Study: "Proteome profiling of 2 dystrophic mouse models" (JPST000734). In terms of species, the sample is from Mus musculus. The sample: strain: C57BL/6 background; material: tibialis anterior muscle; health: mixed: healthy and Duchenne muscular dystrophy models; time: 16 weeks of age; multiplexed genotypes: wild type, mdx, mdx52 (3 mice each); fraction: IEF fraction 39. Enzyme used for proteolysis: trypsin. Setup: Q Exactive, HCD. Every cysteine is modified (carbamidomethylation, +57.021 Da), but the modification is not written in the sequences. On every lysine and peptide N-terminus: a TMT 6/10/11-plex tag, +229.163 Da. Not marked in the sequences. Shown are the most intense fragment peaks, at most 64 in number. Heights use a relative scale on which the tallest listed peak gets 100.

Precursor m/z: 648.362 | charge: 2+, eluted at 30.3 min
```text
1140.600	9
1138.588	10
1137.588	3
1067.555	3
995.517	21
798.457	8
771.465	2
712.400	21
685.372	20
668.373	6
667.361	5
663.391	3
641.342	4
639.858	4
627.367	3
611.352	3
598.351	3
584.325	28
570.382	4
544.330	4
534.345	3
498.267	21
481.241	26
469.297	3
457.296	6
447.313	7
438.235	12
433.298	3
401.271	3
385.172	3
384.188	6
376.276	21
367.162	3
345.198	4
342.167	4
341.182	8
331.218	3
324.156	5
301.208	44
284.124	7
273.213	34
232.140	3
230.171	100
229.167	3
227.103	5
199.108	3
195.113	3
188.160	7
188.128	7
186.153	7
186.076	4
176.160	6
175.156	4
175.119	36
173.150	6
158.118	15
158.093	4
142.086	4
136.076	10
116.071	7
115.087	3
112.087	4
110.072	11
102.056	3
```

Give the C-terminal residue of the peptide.
R, that is, arginine.

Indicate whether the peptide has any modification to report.
Yes, it bears deamidation on N4.

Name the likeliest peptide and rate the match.
APAN(deam)TIPPER
How sure: 99%

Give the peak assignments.
immonium E at 102.06, immonium R-NH3 at 112.09, y1-NH3 at 158.09, y1 at 175.12, internal PP at 195.11, internal PE-CO at 199.11, internal PE at 227.10, tag ion at 230.17, a1 at 273.21, internal PAN(deam) at 284.12, b1 at 301.21, internal PPE at 324.16, y3-NH3 at 384.19, internal PAN(deam)T at 385.17, b3 at 469.30, y4-NH3 at 481.24, y4 at 498.27, b4 at 584.33, y5 at 611.35, b5-H2O at 667.36, b5 at 685.37, y6 at 712.40, b6 at 798.46, y9 at 995.52

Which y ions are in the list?
y1, y4, y5, y6 and y9.

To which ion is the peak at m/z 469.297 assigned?
The ion b3 gives the peak at m/z 469.297; it corresponds to the first 3 residues (APA), charge 1+.